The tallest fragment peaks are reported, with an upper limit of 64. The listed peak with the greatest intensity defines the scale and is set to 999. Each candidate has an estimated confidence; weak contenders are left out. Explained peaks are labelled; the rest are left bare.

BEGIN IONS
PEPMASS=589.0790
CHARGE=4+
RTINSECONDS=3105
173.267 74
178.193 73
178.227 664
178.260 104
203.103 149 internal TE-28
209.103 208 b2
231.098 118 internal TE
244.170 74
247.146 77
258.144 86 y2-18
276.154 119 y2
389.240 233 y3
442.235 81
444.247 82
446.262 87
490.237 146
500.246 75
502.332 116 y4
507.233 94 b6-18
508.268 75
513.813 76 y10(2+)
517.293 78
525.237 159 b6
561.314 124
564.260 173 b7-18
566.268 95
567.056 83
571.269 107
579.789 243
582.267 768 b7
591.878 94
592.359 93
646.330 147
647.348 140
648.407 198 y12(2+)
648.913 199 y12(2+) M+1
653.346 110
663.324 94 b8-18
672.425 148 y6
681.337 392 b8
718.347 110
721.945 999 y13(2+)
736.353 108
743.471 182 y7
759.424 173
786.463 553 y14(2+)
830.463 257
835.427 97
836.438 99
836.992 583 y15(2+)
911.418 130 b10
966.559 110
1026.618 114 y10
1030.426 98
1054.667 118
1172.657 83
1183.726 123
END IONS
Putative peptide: AHGSTAGVTEFLRPSVAGLLLEK [99%]
Mods: none
Chemical formula: C105H173N29O32
Share of listed intensity explained: 58%
Backbone bonds with an ion: 13 of 22
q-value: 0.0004
Precursor neutral mass: 2352.287 Da
Stretches of unproven order: A1-H2, G3-A6, L12-R13, P14-V16, G18-L19, E22-K23

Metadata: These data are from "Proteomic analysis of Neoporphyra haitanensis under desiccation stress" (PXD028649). Sample from Pyropia haitanensis. The study asks how the intertidal red alga Neoporphyra haitanensis responds at the protein level to desiccation and rehydration cycling. Thalli were air-dried to set relative water contents and then rehydrated. These runs compare fully hydrated thalli with thalli dried to 5% relative water content, using label-free proteomics. Experimental condition: material: thalli; treatment: hydrated (control). The digestion used trypsin. Fragment spectra were generated by HCD and measured on Orbitrap Fusion Lumos.